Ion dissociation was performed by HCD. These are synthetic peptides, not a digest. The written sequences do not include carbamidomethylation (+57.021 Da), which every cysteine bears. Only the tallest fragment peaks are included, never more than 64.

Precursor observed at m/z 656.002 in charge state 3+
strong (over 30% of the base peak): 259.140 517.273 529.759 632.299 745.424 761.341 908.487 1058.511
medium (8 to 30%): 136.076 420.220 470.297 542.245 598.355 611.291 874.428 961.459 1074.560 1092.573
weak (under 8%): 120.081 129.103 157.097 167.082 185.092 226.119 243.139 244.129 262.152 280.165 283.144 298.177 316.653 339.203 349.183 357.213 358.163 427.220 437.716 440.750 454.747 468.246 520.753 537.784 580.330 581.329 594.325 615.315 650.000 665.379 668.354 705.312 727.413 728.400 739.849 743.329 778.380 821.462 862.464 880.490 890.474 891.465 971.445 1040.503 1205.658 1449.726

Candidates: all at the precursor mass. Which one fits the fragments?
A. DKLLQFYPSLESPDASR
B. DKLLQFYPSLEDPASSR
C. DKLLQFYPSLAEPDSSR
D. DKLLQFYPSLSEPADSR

B fits best.

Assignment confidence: 98%
Fragment annotation:
m/z 120.081: immonium F
m/z 136.076: immonium Y
m/z 157.097: int. PS-CO
m/z 167.082: int. PS-H2O
m/z 185.092: int. PS
m/z 226.119: b2-H2O
m/z 244.129: b2
m/z 259.140: y5²⁺
m/z 262.152: y2
m/z 280.165: int. PSL-H2O
m/z 298.177: int. PSL
m/z 316.653: y6²⁺
m/z 339.203: b3-H2O
m/z 349.183: y3
m/z 357.213: b3
m/z 358.163: int. LED
m/z 420.220: y4
m/z 427.220: int. PSLE
m/z 437.716: y8²⁺
m/z 454.747: b7²⁺
m/z 470.297: b4
m/z 517.273: y5
m/z 520.753: y10-H2O²⁺
m/z 529.759: y10²⁺
m/z 537.784: b9-H2O²⁺
m/z 542.245: int. PSLED
m/z 581.329: b5-NH3
m/z 594.325: b10-H2O²⁺
m/z 598.355: b5
m/z 611.291: y11²⁺
m/z 632.299: y6
m/z 650.000: parent-H2O³⁺
m/z 727.413: b6-H2O
m/z 728.400: b6-NH3
m/z 739.849: y13-H2O²⁺
m/z 743.329: y7-H2O
m/z 745.424: b6
m/z 761.341: y7
m/z 874.428: y8
m/z 880.490: a7
m/z 890.474: b7-H2O
m/z 891.465: b7-NH3
m/z 908.487: b7
m/z 961.459: y9
m/z 1040.503: y10-H2O
m/z 1058.511: y10
m/z 1074.560: b9-H2O
m/z 1092.573: b9
m/z 1205.658: b10
m/z 1449.726: b12